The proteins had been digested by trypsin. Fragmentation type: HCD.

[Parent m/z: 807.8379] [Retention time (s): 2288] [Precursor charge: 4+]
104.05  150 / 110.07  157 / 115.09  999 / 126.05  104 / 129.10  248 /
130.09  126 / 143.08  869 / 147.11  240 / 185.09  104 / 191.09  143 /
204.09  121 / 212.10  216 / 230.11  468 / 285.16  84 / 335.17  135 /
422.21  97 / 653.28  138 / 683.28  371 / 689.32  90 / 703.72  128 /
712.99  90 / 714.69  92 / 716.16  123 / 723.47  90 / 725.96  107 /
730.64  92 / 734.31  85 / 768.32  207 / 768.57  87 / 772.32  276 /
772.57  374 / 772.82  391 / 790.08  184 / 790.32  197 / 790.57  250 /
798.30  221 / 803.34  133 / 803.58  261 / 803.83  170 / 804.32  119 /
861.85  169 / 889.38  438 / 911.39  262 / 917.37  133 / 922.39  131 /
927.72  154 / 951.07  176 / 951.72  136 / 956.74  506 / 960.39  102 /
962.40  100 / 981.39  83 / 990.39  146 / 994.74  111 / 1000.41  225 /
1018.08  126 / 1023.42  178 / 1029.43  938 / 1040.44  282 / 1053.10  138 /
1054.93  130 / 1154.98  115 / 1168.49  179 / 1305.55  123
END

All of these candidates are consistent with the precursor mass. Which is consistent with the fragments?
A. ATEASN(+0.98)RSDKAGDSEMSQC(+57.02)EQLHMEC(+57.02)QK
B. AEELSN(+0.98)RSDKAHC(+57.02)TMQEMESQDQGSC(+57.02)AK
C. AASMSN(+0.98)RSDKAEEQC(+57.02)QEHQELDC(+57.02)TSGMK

C, which is AASMSN(+0.98)RSDKAEEQC(+57.02)QEHQELDC(+57.02)TSGMK. Matching the b and y ions to the spectrum gives 3 for A, 4 for B and 22 for C.

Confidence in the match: probable
Lower-ranked matches: AASMSNRSDKAEEQ(+0.98)C(+57.02)QEHQELDC(+57.02)TSGMK: outside chance
Fragment annotation, taking the likeliest candidate: immonium M = 104.05, immonium H = 110.07, a2 = 115.09, y1-18 = 129.10, y1-17 = 130.09, b2 = 143.08, y1 = 147.11, b3-18 = 212.10, b3 = 230.11, y3 = 335.17, y4 = 422.21, y11^2 = 653.28, y6 = 683.28, y26^4 = 772.32, y26^4 13C = 772.57, y13-18^2 = 772.82, y27^4 = 790.08, y7 = 798.30, precursor-18^4 = 803.34, precursor-17^4 = 803.58, precursor-17^4 13C = 803.83, y14^2 = 861.85, y22^3 = 889.38, y8 = 911.39, y15-17^2 = 917.37, y23^3 = 927.72, y24^3 = 956.74, b17^2 = 962.40, y16-18^2 = 981.39, y16^2 = 990.39, y25^3 = 1000.41, y9-17 = 1023.42, y26^3 = 1029.43, y9 = 1040.44, y27^3 = 1053.10, y17^2 = 1054.93, y10 = 1168.49, y11 = 1305.55